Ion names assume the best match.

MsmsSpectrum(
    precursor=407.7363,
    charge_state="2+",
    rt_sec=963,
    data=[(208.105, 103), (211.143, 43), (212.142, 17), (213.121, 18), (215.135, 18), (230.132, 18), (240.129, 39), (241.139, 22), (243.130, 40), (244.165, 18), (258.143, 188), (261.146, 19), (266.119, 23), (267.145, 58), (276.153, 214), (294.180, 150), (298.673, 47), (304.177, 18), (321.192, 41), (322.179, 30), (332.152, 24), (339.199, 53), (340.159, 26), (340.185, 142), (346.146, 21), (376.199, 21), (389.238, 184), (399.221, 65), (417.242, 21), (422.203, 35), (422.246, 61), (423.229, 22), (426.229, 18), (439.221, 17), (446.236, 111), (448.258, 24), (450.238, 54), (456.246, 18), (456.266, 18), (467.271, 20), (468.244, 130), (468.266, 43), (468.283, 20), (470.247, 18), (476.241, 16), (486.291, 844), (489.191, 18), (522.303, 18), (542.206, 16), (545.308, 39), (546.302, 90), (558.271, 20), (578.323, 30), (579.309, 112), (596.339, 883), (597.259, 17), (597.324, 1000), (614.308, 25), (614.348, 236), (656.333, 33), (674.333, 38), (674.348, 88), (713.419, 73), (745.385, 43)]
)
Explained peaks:
597.324 → y5-NH3
596.339 → y5-H2O
486.291 → y4
614.348 → y5
276.153 → y2
258.143 → y2-H2O
389.238 → y3
340.185 → internal PIE
468.244 → internal QPIE
713.419 → y6
399.221 → precursor-NH3^2+
339.199 → internal QPI
298.673 → y5-H2O^2+
211.143 → internal PI
468.283 → y4-H2O
426.229 → b4
Candidate peptides:
1. TVQPIEK	99%
Elemental formula: C36H63N9O12; Error: -1.9 ppm; Share of listed intensity explained: 70%; Cleavages seen: 5 of 6; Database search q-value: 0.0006; Residues whose order the peaks leave open: E6-K7

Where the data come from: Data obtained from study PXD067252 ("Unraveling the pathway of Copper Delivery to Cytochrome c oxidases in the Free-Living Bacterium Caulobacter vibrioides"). The sample originates from Caulobacter vibrioides NA1000. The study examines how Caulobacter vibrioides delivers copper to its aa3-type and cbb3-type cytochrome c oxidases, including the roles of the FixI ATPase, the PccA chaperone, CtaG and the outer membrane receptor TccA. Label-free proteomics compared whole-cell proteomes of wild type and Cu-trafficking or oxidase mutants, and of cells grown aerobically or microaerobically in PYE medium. The sample: strain: NA1000; material: whole cells. Digestion of the proteins employed trypsin. Instrument | timsTOF Pro.